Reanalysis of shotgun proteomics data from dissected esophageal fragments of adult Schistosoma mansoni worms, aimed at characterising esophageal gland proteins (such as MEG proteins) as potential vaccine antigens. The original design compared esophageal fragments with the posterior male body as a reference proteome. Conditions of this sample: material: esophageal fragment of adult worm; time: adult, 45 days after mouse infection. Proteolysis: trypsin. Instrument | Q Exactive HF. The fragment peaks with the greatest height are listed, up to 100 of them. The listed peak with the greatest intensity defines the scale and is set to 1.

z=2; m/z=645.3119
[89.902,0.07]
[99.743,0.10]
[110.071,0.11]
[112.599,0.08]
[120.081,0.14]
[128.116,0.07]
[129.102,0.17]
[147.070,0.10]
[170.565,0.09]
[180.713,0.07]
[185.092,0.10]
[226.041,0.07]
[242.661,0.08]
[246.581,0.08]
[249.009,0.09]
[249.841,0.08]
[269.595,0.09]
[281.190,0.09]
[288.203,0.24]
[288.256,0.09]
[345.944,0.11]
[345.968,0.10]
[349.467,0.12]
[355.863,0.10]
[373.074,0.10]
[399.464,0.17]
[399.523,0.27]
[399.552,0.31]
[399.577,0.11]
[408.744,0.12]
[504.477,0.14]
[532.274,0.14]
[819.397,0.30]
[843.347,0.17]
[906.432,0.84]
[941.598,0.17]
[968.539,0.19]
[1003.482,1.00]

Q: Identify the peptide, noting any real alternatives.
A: [Acetyl]-MIPSTWDELR (prob. 0.99)

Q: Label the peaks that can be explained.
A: 288.203 is y2; 532.274 is y4; 819.397 is y6; 906.432 is y7; 1003.482 is y8

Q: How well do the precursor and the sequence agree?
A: With a calculated m/z of 645.3134, the error comes to -2.3 ppm.